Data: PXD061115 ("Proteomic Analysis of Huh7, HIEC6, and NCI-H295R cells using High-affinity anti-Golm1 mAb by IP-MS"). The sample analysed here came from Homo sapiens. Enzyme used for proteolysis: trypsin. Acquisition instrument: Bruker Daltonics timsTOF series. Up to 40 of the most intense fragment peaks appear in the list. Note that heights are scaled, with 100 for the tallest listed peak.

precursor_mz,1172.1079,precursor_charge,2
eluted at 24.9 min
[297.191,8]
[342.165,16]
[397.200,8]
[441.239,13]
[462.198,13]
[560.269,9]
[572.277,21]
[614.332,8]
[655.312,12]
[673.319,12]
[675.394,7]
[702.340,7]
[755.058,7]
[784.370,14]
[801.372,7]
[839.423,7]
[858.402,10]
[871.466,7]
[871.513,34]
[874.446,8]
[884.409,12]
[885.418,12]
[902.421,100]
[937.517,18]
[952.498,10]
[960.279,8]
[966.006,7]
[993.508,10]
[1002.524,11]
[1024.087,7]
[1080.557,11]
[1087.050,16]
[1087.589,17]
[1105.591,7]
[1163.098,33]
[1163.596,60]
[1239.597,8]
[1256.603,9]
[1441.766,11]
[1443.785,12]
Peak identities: 342.165: b(3), 441.239: b(4), 462.198: int MTQT, 572.277: b(5), 655.312: b(6)-H2O, 673.319: b(6), 675.394: y(7), 801.372: b(7), 871.513: y(9), 884.409: b(8)-H2O, 885.418: b(8)-NH3, 902.421: b(8), 1087.589: y(11), 1163.098: p-H2O²⁺, 1163.596: p-NH3²⁺, 1239.597: b(12)-NH3, 1256.603: b(12), 1441.766: y(15)
Interpretation: [Acetyl]-ADIVMTQTPASVSEPVGGTVTIK, 90%
Calculated monoisotopic mass: 2342.2039 Da
Matched intensity: 66%
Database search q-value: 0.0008